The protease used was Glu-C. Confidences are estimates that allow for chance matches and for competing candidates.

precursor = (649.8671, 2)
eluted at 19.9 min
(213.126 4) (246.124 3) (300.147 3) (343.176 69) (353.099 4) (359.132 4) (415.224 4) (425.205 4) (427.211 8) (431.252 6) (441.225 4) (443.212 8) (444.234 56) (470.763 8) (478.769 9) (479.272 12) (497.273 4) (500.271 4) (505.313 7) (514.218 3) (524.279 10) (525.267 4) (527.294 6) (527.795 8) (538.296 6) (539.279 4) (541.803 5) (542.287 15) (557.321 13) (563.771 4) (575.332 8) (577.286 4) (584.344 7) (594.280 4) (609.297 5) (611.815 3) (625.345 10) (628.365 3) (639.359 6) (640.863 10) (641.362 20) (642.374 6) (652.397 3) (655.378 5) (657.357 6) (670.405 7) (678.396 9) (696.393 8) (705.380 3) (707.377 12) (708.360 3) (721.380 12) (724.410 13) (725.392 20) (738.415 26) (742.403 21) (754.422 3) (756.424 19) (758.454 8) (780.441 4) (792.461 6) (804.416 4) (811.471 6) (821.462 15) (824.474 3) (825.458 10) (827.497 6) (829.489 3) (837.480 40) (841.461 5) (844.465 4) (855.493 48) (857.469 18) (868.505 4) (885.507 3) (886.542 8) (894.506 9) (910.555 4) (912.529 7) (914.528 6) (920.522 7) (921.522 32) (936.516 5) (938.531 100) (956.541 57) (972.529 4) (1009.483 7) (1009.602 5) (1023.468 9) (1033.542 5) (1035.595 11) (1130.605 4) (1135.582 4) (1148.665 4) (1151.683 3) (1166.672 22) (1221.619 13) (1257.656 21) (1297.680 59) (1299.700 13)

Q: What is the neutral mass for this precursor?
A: 1297.720 Da, the result of (m/z minus 1.00728) times 2.

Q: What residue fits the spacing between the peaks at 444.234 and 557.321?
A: Between the peaks lies a gap of 113.087, matching leucine or isoleucine (L/I), for which the residue mass is 113.084.

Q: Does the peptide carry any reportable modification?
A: None.

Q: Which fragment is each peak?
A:
ion	m/z
b9-H2O	938.53
b9	956.54
y4	444.23
b8	855.49
b8-H2O	837.48
b11	1166.67
b7	742.40
b7-NH3	725.39
prec-NH3 2+	641.36
b5	542.29
y5	557.32
b7-H2O	724.41
b10-H2O	1035.60
prec-H2O 2+	640.86
b5-H2O	524.28
y4-NH3	427.21
y6	670.41
a8	827.50
b5-NH3	525.27
b11-H2O	1148.67
y8	885.51
y6-H2O	652.40

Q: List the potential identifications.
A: VTVNQSLLTPLN (prob. 0.99)

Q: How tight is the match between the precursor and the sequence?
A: By calculation the m/z is 649.8694, which means an error of -3.5 ppm.